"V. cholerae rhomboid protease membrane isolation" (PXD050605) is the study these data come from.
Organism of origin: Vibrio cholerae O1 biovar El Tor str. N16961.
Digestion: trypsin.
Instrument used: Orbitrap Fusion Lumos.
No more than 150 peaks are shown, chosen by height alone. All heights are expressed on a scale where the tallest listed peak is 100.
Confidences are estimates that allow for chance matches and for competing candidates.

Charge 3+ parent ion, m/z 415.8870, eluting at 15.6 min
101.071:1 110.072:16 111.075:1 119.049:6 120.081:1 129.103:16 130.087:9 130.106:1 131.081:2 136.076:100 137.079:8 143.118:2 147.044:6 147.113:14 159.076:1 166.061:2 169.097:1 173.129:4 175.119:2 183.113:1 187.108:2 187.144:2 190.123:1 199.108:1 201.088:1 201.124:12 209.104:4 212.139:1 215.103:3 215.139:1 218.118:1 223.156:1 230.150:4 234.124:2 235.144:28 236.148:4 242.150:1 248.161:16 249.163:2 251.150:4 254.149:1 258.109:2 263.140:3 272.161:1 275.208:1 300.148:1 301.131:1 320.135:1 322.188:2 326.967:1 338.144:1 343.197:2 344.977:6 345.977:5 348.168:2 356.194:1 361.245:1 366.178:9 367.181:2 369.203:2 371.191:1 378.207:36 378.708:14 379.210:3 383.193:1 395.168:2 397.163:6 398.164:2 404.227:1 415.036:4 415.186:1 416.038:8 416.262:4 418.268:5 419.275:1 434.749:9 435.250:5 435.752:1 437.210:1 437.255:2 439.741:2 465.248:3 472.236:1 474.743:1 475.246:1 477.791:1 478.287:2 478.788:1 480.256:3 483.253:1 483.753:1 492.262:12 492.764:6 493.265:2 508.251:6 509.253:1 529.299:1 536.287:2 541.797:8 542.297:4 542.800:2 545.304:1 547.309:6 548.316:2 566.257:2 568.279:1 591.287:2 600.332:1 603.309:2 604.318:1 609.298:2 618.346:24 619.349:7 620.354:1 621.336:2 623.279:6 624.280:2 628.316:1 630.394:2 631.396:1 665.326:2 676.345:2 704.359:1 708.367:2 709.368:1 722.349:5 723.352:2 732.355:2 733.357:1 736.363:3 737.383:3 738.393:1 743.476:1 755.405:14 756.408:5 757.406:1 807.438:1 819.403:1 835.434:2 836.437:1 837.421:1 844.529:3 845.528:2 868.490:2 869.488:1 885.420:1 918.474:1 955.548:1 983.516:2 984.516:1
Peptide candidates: {"YVDIHAEGITK": "almost certain, 99%"}
Theoretical neutral mass: 1244.6401 Da
Bond coverage: 10 of 10
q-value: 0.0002
Neutral mass: 1244.639 Da
Residues whose order the peaks leave open: none
Identified fragments:
147.113,y(1)
248.161,y(2)
361.245,y(3)
418.268,y(4)
547.309,y(5)
618.346,y(6)
755.405,y(7)
378.207,y(7)++
868.490,y(8)
434.749,y(8)++
983.516,y(9)
492.262,y(9)++
541.797,y(10)++
263.140,b(2)
628.316,b(5)
885.420,b(8)
129.103,y(1)-H2O
130.087,y(1)-NH3
230.150,y(2)-H2O
201.124,y(4)-NH3++
529.299,y(5)-H2O
600.332,y(6)-H2O
369.203,y(7)-H2O++
483.253,y(9)-H2O++
483.753,y(9)-NH3++
235.144,a(2)
187.108,VD-CO internal
187.144,IT-CO internal
201.088,AE internal
209.104,HA internal
215.103,VD internal
215.139,IT internal
223.156,IH-CO internal
251.150,IH internal
254.149,GIT-H2O internal
258.109,AEG internal
272.161,GIT internal
320.135,HAE-H2O internal
322.188,IHA internal
338.144,HAE internal
366.178,DIH internal
371.191,AEGI internal
395.168,HAEG internal
465.248,VDIH internal
110.072,H immonium
136.076,Y immonium
111.075,H immonium isotope
130.106,y(1)-H2O isotope
137.079,Y immonium isotope
236.148,a(2) isotope
249.163,y(2) isotope
367.181,DIH internal isotope
378.708,y(7)++ isotope
379.210,y(7)++ 2nd isotope
419.275,y(4) isotope
435.250,y(8)++ isotope
435.752,y(8)++ 2nd isotope
492.764,y(9)++ isotope
493.265,y(9)++ 2nd isotope
542.297,y(10)++ isotope
542.800,y(10)++ 2nd isotope
548.316,y(5) isotope
619.349,y(6) isotope
620.354,y(6) 2nd isotope
756.408,y(7) isotope
757.406,y(7) 2nd isotope
869.488,y(8) isotope
984.516,y(9) isotope